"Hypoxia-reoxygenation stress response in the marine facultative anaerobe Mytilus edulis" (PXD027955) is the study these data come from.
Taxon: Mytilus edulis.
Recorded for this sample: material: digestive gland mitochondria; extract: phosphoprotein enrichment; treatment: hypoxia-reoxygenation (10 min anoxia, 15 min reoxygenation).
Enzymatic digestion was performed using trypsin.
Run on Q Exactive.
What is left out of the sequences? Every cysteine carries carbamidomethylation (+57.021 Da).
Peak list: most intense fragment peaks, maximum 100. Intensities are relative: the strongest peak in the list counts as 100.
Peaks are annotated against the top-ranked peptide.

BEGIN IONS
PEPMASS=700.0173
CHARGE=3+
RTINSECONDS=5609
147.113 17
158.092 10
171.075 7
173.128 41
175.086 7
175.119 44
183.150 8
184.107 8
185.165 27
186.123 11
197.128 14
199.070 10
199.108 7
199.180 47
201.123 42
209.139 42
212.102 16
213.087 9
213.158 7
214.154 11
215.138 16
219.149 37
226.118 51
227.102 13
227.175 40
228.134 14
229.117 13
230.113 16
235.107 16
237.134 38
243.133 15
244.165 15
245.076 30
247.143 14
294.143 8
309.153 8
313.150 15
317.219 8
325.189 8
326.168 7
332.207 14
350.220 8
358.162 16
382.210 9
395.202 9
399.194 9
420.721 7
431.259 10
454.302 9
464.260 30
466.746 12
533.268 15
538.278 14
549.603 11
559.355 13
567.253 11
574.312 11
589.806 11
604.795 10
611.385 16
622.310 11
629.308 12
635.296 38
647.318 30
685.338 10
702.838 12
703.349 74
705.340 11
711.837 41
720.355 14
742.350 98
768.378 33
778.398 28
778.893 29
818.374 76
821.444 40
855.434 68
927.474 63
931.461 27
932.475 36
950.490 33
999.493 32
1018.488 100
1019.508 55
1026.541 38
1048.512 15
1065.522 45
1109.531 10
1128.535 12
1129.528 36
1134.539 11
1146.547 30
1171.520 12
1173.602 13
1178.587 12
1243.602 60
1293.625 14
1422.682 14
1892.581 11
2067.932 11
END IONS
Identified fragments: {"158.092": "y1-NH3", "175.119": "y1", "209.139": "a2", "237.134": "b2", "313.150": "internal PQS", "326.168": "internal DLP", "332.207": "b3-H2O", "350.220": "b3", "358.162": "internal IDE", "464.260": "b4", "574.312": "y4", "622.310": "y10²⁺", "685.338": "y5-H2O", "703.349": "y5", "742.350": "b6", "818.374": "y6", "855.434": "b7", "931.461": "y7", "1018.488": "y8", "1128.535": "y9-H2O", "1129.528": "y9-NH3", "1146.547": "y9", "1243.602": "y10"}
Ranked matches: {"HVINYDLPQSIDEYVHR": "confident"}
Modifications: none
Molecular formula: C94H140N26O29
Error: +1.0 ppm
Matched intensity: 36%
Backbone bonds with an ion: 12 of 16
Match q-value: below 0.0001
Order not fixed by the main ion series: H1-V2, Y5-D6, Y14-H16